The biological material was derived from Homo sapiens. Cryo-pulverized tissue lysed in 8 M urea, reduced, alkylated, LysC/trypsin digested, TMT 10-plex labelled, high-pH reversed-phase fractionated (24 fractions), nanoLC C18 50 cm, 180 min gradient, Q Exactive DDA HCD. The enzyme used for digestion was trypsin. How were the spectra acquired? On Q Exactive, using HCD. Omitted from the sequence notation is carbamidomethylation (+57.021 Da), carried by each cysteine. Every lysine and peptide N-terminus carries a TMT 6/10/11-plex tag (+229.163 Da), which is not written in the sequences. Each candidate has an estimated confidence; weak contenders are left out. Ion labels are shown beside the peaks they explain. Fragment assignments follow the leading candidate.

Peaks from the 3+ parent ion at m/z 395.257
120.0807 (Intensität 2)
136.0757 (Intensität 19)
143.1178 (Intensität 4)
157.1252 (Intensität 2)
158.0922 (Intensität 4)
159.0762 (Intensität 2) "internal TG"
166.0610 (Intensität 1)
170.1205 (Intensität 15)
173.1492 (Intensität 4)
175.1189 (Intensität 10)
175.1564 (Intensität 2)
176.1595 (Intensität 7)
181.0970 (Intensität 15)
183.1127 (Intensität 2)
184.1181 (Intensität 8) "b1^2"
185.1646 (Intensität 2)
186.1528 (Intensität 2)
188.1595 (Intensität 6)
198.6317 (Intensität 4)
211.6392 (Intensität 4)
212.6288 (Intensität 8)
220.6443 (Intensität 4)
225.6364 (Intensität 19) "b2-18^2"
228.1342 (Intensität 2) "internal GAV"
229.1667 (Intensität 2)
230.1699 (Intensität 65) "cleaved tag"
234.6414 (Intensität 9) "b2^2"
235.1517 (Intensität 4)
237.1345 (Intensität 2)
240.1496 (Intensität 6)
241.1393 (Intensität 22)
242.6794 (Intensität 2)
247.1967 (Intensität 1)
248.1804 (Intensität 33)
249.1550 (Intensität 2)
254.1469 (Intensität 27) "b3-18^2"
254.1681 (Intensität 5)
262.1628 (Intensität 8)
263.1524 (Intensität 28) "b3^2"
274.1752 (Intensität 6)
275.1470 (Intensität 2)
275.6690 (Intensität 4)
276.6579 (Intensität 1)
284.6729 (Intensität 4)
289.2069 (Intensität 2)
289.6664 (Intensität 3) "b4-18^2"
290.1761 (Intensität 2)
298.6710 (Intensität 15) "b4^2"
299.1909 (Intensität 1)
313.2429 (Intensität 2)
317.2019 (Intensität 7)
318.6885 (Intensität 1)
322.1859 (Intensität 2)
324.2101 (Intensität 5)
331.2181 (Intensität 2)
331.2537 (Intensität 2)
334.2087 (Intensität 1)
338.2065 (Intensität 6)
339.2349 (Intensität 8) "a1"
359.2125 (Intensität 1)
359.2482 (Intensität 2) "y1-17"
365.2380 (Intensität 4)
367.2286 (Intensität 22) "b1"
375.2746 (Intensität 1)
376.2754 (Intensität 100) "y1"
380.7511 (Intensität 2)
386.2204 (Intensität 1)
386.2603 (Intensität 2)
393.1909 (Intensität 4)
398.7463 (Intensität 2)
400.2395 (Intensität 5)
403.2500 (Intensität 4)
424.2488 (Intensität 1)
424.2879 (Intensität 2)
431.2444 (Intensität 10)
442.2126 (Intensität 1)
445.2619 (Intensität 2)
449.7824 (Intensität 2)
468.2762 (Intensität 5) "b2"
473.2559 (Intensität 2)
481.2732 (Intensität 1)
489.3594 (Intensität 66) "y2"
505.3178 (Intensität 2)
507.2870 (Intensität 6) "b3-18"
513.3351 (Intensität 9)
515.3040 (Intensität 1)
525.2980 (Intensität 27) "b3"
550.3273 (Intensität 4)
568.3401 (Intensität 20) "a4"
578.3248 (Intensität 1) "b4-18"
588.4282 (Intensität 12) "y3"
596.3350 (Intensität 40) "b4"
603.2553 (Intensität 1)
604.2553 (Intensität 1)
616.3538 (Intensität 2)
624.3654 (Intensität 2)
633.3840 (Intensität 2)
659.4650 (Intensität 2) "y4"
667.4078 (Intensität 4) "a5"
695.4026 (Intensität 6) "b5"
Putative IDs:
#1 HTGAVLK, probability 0.99
Modified residues: only the fixed ones; Bonds covered: 6 of 6; Species: Homo sapiens